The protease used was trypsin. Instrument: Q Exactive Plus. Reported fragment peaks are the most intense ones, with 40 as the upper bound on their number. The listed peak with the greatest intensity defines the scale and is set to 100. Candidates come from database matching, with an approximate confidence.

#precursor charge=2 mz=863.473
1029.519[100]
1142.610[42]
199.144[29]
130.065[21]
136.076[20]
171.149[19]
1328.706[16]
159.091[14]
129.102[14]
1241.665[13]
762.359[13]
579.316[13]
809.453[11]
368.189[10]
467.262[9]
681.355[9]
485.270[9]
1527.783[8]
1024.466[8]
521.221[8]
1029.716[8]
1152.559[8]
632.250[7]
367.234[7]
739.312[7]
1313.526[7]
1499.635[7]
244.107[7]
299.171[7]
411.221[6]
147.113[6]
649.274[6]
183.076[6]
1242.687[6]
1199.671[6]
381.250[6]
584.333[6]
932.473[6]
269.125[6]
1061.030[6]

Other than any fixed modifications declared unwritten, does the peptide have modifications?
No, nothing to report.

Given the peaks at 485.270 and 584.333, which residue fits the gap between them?
The step is 99.063; valine (V) has residue mass 99.068 and matches it.

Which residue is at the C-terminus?
D, aspartate.

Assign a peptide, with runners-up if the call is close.
VVAQSVLPGILQGDKSD (confidence 0.99)

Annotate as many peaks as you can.
521.221 y5; 649.274 y6; 762.359 y7; 932.473 y9; 1029.519 y10; 1142.610 y11; 1241.665 y12; 1328.706 y13; 1527.783 y15; 199.144 b2; 485.270 b5; 584.333 b6; 632.250 y6-NH3; 467.262 b5-H2O; 171.149 a2; 299.171 internal VAQ; 367.234 internal VLPG; 381.250 internal LPGI